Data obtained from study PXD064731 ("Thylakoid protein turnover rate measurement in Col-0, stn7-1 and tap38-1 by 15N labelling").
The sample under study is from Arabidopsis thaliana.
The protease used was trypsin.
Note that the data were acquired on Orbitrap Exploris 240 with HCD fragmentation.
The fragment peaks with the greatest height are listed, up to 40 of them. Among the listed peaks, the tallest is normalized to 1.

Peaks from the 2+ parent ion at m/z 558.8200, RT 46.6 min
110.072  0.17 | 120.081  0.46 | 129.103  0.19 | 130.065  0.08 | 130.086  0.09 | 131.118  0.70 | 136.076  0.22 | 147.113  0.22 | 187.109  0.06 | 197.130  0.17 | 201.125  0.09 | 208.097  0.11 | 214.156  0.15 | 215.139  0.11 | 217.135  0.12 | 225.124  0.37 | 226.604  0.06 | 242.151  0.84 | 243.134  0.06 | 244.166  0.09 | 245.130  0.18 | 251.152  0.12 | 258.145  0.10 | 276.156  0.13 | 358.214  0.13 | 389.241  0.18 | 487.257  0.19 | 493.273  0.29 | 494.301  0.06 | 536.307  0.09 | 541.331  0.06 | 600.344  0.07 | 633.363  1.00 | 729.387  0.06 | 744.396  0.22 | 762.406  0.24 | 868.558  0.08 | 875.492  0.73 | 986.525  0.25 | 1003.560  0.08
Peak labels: y1 147.113, y2 276.156, y3 389.241, y4 536.307, y5 633.363, y6 762.406, y7 875.492, b2 242.151, y1-H2O 129.103, y1-NH3 130.086, y2-H2O 258.145, y6-H2O 744.396, y8-NH3 986.525, y8-H2O²⁺ 493.273, b2-NH3 225.124, a2 214.156, IE-CO internal 215.139, PF-CO internal 217.135, IE internal 243.134, PF internal 245.130, PFL internal 358.214, IEPF internal 487.257, Imm-F 120.081
ID: IQIEPFLEK
Confidence: confident
Monoisotopic mass: 1115.6227 Da; Precursor error: +2.5 ppm; Share of listed intensity explained: 74%; Bond coverage: 7 of 8; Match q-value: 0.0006; Residues the ladder does not order: I1-Q2